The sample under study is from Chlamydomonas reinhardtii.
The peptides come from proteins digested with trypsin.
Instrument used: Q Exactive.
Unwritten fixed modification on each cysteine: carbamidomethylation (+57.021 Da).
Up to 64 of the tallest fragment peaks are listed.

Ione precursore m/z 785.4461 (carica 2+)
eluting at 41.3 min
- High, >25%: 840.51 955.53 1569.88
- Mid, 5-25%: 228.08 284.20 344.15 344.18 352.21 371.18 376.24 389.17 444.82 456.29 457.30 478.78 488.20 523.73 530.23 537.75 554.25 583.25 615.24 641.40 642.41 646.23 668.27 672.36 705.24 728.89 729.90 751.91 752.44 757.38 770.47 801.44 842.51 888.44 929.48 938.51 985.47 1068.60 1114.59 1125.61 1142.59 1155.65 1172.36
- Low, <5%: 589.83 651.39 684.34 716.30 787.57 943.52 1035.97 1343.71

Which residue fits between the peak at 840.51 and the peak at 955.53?
For a gap of 115.02, the match is aspartate (D), with residue mass 115.03.

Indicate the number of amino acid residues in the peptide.
It contains 15 residues.

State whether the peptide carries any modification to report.
No, there is none to report.

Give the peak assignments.
284.20,b3+
456.29,y4+
641.40,y6+
672.36,y13++
728.89,y14++
752.44,y7-NH3+
840.51,y8+
929.48,b9+
938.51,y9-NH3+
955.53,y9+
1068.60,y10+
1114.59,b11+
1155.65,y11+
1343.71,y13+
1569.88,parent+

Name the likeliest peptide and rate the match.
IIGMSIDAQGKPALR (0.99)

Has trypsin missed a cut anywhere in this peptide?
None.

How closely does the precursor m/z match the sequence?
From the calculated m/z, 785.4427, an error of +4.3 ppm follows.